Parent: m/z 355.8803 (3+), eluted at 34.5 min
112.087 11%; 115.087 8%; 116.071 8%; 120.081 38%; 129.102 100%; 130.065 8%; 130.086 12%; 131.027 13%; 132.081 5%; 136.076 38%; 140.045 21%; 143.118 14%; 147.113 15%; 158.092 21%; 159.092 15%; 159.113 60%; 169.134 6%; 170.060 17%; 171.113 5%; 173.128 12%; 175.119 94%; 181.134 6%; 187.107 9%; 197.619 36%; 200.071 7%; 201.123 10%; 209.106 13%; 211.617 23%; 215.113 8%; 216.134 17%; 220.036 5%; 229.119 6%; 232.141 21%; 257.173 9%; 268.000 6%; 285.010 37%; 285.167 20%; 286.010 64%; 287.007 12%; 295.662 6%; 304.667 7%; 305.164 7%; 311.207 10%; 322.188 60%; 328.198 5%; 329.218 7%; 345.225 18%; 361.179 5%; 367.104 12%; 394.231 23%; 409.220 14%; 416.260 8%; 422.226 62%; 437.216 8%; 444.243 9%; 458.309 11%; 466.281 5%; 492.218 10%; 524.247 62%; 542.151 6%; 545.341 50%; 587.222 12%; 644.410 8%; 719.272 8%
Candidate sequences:
#1 RGAHVSIIGR	0.99
Elemental formula: C45H80N18O12
Calculated monoisotopic mass: 1064.6203 Da
Precursor error: -1.2 ppm
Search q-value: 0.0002
Protein match: 3-dehydrosphinganine reductase (101742996, A0A8R2AUP7)
Position in protein: 58-67
Organism: Bombyx mori
Residues the ladder does not order: R1-A3
Interpreted peaks: {"112.09": "immonium R-NH3", "158.09": "y1-NH3", "175.12": "y1", "211.62": "b4++", "215.11": "y2-NH3", "232.14": "y2", "257.17": "a3", "285.17": "b3", "295.66": "b6-H2O++", "304.67": "b6++", "328.20": "y3-NH3", "345.23": "y3", "394.23": "a4", "422.23": "b4", "458.31": "y4", "545.34": "y5", "644.41": "y6"}

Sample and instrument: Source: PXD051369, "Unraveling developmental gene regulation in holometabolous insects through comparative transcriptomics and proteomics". The sample comes from Bombyx mori. Enzyme: trypsin. Fragment spectra were generated by HCD and measured on Orbitrap Exploris 480.